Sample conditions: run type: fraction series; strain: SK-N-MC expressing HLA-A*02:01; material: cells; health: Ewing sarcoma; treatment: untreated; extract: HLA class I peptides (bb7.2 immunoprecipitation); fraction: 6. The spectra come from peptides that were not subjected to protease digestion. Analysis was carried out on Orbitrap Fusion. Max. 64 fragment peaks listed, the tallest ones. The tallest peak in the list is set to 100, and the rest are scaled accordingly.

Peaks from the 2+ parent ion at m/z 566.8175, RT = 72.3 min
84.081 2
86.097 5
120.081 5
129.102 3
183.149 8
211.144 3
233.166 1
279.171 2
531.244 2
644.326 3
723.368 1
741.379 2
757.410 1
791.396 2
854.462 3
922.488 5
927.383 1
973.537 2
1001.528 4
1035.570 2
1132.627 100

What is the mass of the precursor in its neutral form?
The m/z less the proton mass (1.00728), all multiplied by 2, is 1131.620 Da.

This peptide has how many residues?
10 residues long.

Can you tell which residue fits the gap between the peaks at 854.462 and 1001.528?
The spacing comes out at 147.066. That corresponds to phenylalanine (F), residue mass 147.068.

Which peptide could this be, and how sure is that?
1. PLADSKEIFL | almost certain, 99%

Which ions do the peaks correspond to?
84.081 = immonium K-NH3, 86.097 = immonium L/I, 120.081 = immonium F, 183.149 = a2, 211.144 = b2, 279.171 = y2, 723.368 = b7-H2O, 741.379 = b7, 854.462 = b8, 922.488 = y8, 973.537 = a9, 1001.528 = b9, 1035.570 = y9, 1132.627 = prec

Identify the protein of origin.
Borealin (CDCA8, Q53HL2), residues 220 to 229.

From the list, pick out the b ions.
b2, b7, b8 and b9.

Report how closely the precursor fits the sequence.
The m/z calculates to 566.8161, so the error is +2.5 ppm.

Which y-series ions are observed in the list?
y2, y8 and y9.